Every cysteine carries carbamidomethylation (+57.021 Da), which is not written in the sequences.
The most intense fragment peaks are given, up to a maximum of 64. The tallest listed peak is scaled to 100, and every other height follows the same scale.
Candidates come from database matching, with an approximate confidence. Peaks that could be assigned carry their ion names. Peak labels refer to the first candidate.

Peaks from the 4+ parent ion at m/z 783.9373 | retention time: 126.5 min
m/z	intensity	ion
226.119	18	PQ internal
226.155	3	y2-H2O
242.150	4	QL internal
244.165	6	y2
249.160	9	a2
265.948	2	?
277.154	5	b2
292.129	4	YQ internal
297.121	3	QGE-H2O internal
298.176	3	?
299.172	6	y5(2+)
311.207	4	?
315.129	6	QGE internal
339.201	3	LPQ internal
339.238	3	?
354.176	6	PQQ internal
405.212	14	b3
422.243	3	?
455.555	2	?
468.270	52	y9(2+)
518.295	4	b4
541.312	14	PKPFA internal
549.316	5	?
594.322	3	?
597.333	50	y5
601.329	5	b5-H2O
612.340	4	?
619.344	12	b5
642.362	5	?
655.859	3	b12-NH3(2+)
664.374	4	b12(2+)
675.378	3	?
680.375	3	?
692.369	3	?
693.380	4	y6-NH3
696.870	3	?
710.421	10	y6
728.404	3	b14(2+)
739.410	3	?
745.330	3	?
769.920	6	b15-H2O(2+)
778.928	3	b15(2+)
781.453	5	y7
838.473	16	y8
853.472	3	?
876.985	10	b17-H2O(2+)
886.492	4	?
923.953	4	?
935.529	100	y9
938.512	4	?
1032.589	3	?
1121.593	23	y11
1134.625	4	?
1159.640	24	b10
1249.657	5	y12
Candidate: LYQLTPKPFAPAGATLTIQGEPGALPQQPK - 99%
PTMs: none
Chemical formula: C145H230N36O41
Mass error: +5.8 ppm
Intensity explained: 85%
Cleavages seen: 16 of 29
Protein match: BRD4-interacting chromatin-remodeling complex-associated protein (BICRA, Q9NZM4)
Precursor neutral mass: 3131.720 Da
Stretches of unproven order: L1-Y2, P6-A10, P11-A12, G13-A14, L16-I18, G20-E21, P26-Q28, P29-K30

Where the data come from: The sample analysed here came from Homo sapiens. Sample details: strain: HEK293T; material: cells. Digestion was done with trypsin. Spectra were acquired by HCD fragmentation.